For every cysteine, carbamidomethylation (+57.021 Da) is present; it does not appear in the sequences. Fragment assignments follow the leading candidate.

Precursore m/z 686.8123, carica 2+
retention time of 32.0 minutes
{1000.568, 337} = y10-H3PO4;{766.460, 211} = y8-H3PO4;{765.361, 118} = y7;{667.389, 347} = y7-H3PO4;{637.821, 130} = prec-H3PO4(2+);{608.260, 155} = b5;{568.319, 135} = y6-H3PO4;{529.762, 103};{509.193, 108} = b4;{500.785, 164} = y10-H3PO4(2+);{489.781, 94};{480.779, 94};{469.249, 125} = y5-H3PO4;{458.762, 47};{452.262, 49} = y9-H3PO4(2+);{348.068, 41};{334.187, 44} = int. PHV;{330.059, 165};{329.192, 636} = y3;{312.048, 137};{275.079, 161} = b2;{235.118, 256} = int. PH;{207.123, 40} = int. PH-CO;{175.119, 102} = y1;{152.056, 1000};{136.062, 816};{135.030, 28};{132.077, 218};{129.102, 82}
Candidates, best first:
- NCPHVVVGT(+79.97)PGR (prob. 0.99)
Explained intensity: 52%; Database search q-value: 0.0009; From protein: ATP-dependent RNA helicase DDX39A (DDX39A, O00148); Species: Homo sapiens; Order not shown by the fragments: N1-C2, P3-H4, V6-T9, P10-G11

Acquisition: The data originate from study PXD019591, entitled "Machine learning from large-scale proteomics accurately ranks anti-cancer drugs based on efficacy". The sample under study is from Homo sapiens. The protease used was trypsin. Spectra from Q Exactive Plus.